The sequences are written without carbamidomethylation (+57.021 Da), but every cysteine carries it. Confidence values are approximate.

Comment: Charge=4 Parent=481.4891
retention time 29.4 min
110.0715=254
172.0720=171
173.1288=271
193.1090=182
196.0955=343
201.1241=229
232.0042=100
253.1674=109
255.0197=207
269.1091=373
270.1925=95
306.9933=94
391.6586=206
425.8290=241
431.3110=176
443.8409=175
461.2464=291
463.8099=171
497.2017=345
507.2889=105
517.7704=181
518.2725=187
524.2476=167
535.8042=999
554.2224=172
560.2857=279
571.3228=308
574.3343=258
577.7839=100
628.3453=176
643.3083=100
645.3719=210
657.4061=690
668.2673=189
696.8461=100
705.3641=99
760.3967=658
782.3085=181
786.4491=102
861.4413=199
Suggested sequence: HMPMGNNAGNLEPEKRK
Confidence: confident, 99%
PTMs: none
Molecular formula: C79H131N27O25S2
Precursor error: +1.1 ppm
Matched intensity: 48%
Protein: Putative uncharacterized protein RPP38-DT (RPP38-DT, Q8N326)
Protein positions: 24-40
Organism: Homo sapiens
Observed mass: 1921.927 Da
Order not shown by the fragments: H1-M2, P3-M4, N10-L11, P13-E14, K15-K17
Assignments: [(110.0715, "immonium H"), (172.0720, "int GN"), (269.1091, "b2"), (391.6586, "b7^2+"), (431.3110, "y3"), (497.2017, "b4"), (507.2889, "y8^2+"), (535.8042, "y9^2+"), (554.2224, "b5"), (571.3228, "y10^2+"), (628.3453, "y11^2+"), (657.4061, "y5"), (668.2673, "b6"), (705.3641, "y13-NH3^2+"), (782.3085, "b7"), (786.4491, "y6")]

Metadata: Taxonomy: Homo sapiens. Digest: trypsin. Dissociation method: HCD.